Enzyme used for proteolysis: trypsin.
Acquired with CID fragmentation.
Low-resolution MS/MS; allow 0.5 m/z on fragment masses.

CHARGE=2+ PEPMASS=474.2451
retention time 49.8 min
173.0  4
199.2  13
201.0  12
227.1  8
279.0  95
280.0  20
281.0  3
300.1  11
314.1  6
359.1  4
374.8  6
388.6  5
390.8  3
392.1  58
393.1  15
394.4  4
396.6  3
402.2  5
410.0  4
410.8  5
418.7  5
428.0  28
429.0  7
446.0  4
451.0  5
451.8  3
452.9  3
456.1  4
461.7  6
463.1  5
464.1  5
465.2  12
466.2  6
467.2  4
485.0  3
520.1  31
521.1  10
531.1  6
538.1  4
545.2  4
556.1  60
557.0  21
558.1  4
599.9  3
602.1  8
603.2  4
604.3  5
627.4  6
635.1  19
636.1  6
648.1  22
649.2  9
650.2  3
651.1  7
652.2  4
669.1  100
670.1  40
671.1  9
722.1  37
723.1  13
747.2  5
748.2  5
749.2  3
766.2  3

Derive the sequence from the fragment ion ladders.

The precursor ion (m/z 474.2451, charge 2+) has a neutral mass of 946.476 Da.

y-ion ladder, read starting at the C-terminus, from H2O plus a proton (19.018):
y2 279.0: +260.0 = a gap that could be E + M, or F + L/I, or L/I + M(+15.99), or P + Y
y3 392.1: +113.1 = L/I
y4 463.1: +71.0 = A
y5 520.1: +57.0 = G
y(n) 648.1: +128.0 = a gap that could be K/Q, or A + G
y(n) 747.2: +99.1 = V
From the end of the y ladder to the whole peptide (MH+): 200.3 = a gap that could be A + E, or L/I + S, or T + V

b series (read from the N-terminus; start 1.007, a proton):
b2 201.0: +200.0 = a gap that could be A + E, or L/I + S, or T + V
b3 300.1: +99.1 = V
b(n) 428.0: +127.9 = a gap that could be K/Q, or A + G
b(n) 485.0: +57.0 = G
b(n) 556.1: +71.1 = A
b(n) 669.1: +113.0 = L/I
b(n) 766.2: +97.1 = P
From the last b ion to the whole peptide (MH+, less water): 163.3 = Y

That gives <200.0>V<127.9>GALPY; these steps do not settle the rest. L stands for leucine or isoleucine, which have the same mass.

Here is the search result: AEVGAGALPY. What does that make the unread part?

200.0 Da is AE, whose residues add up to 200.080.
127.9 Da is GA, whose residues add up to 128.059.
The whole peptide comes to 946.476 Da, against 946.476 measured.

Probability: 99%
Matched peaks: 279.0: y2 | 392.1: y3 | 463.1: y4 | 520.1: y5 | 648.1: y7 | 747.2: y8 | 201.0: b2 | 300.1: b3 | 428.0: b5 | 485.0: b6 | 556.1: b7 | 669.1: b8 | 766.2: b9 | 410.0: b5-H2O | 538.1: b7-H2O | 651.1: b8-H2O | 173.0: a2 | 465.2: p-H2O^2 | 393.1: y3 iso1 | 429.0: b5 iso1 | 521.1: y5 iso1 | 557.0: b7 iso1 | 649.2: y7 iso1 | 670.1: b8 iso1